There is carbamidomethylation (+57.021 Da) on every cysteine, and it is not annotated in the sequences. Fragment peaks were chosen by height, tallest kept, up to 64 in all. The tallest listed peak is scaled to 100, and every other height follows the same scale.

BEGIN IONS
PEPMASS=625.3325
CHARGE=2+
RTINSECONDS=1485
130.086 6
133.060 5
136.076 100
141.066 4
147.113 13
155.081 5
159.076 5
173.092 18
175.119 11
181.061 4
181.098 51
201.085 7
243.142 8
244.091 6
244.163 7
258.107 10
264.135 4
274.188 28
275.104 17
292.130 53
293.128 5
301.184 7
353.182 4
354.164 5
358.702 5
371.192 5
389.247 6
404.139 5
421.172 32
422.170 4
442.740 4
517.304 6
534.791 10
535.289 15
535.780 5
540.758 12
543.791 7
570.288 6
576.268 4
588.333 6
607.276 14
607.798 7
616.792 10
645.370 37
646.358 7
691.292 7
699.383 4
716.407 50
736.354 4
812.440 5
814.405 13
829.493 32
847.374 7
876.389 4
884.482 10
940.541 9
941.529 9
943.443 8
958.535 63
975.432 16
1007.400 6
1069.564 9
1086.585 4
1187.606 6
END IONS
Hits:
1. YQELAGAQNKK (99%)
Molecular formula: C54H88N16O18 | Monoisotopic mass: 1248.6463 Da | Intensity explained: 58% | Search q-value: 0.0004 | Residues the ladder does not order: G6-A7, N9-K10
Assignments: {"y1+": 147.11, "y3+": 389.25, "y4+": 517.30, "y6+": 645.37, "y7+": 716.41, "y7++": 358.70, "y8+": 829.49, "y9+": 958.54, "y10+": 1086.59, "y10++": 543.79, "b2+": 292.13, "b3+": 421.17, "y1-NH3+": 130.09, "y7-NH3+": 699.38, "y10-NH3+": 1069.56, "y10-H2O++": 534.79, "y10-NH3++": 535.29, "b2-NH3+": 275.10, "b3-NH3+": 404.14, "a2+": 264.14, "int QE": 258.11, "int QEL-H2O": 353.18, "int QEL": 371.19, "imm(Y)": 136.08}

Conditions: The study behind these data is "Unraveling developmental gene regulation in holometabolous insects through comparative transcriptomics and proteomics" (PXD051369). The sample was taken from Bombyx mori. Digest: trypsin. Acquired on Orbitrap Exploris 480 with HCD.